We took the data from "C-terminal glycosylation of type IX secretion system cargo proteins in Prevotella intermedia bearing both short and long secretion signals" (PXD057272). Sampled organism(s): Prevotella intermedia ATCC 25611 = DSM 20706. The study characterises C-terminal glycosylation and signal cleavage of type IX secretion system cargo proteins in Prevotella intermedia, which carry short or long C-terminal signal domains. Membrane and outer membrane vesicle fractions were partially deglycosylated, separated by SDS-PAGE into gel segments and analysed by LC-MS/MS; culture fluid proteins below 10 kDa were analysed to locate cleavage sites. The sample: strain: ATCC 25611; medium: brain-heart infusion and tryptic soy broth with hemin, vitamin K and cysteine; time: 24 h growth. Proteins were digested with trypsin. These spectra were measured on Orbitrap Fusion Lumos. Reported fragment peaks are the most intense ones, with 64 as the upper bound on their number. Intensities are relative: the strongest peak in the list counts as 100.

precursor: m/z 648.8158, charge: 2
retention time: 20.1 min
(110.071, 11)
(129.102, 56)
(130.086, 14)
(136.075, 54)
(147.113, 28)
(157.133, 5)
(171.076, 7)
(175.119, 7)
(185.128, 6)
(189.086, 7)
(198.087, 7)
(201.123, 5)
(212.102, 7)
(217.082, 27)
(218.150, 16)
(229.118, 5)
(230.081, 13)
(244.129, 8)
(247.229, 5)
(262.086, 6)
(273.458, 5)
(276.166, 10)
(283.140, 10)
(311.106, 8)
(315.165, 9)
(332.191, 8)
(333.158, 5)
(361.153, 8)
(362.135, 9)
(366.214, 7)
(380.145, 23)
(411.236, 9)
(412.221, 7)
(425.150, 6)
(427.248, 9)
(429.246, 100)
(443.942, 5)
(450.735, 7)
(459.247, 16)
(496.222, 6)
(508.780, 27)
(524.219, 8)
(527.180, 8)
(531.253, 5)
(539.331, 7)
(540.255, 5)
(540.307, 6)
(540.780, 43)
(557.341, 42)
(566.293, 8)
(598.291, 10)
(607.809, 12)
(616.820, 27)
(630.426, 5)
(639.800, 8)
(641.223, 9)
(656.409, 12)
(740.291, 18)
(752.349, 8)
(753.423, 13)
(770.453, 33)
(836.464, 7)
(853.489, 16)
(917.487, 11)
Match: TDYM[+15.9949]NVKPNAK
Chance of being right: 0.99
PTMs: oxidation on M4 | Monoisotopic mass: 1295.6180 Da | Error: -0.7 ppm | Share of listed intensity explained: 81% | Bond coverage: 10 of 10 | Specificity: one end was not made by the enzyme
Fragment ions:
129.102 y1-18
130.086 y1-17
136.075 immonium Y
147.113 y1
189.086 a2
201.123 y2-17
212.102 int. PN
217.082 b2
218.150 y2
262.086 int. M[+15.9949]N
283.140 int. PNA
311.106 int. YM[+15.9949]
315.165 y3-17
332.191 y3
361.153 int. M[+15.9949]NV
362.135 b3-18
380.145 b3
411.236 y4-18
412.221 y4-17
425.150 int. YM[+15.9949]N
427.248 y8-64^2+
429.246 y4
450.735 y8-17^2+
459.247 y8^2+
508.780 y9-64^2+
524.219 int. YM[+15.9949]NV
527.180 b4
540.780 y9^2+
557.341 y5
566.293 y10-64^2+
598.291 y10^2+
616.820 prec-64^2+
641.223 b5
656.409 y6
740.291 b6
753.423 y7-17
770.453 y7
853.489 y8-64
917.487 y8